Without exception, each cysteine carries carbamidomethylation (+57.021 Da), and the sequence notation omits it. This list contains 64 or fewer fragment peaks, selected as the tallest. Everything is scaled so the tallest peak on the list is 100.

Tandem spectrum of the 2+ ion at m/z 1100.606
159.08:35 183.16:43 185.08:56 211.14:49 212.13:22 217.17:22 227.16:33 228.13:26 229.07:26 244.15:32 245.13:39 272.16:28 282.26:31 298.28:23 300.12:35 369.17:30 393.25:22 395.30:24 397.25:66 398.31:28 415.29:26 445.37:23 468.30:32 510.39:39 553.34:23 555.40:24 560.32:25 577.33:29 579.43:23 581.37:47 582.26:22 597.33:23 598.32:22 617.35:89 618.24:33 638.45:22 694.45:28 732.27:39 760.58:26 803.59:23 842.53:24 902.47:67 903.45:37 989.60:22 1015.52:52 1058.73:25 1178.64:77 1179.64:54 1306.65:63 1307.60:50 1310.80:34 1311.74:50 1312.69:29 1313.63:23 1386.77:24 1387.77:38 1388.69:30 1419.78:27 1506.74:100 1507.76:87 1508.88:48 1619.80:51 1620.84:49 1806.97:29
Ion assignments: [(159.08, "imm. W"), (185.08, "y1 or b2"), (282.26, "b3"), (395.30, "b4"), (553.34, "a5"), (560.32, "y4"), (581.37, "b5"), (582.26, "b5 isotope"), (617.35, "y5"), (618.24, "y5 isotope"), (694.45, "b6"), (732.27, "y6"), (902.47, "y8"), (903.45, "y8 isotope"), (1015.52, "y9"), (1178.64, "y10"), (1179.64, "y10 isotope"), (1306.65, "y11"), (1307.60, "y11 isotope"), (1419.78, "y12"), (1506.74, "y13"), (1507.76, "y13 isotope"), (1619.80, "y14"), (1620.84, "y14 isotope")]
Rank 1: ALPLWLSLQYLGLDGFVER(+10.01)
Confidence: 99%
Share of listed intensity explained: 49%; Bonds covered: 12 of 18; Measured neutral mass: 2199.197 Da; Order not fixed by the main ion series: A1-P3, G12-L13, F16-R19

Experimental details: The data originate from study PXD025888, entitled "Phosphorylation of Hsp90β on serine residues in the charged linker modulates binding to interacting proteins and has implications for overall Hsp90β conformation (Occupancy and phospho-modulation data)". The specimen is from Homo sapiens. MS/MS acquired on Orbitrap Fusion. The fragment scans are low resolution (about ±0.5 m/z).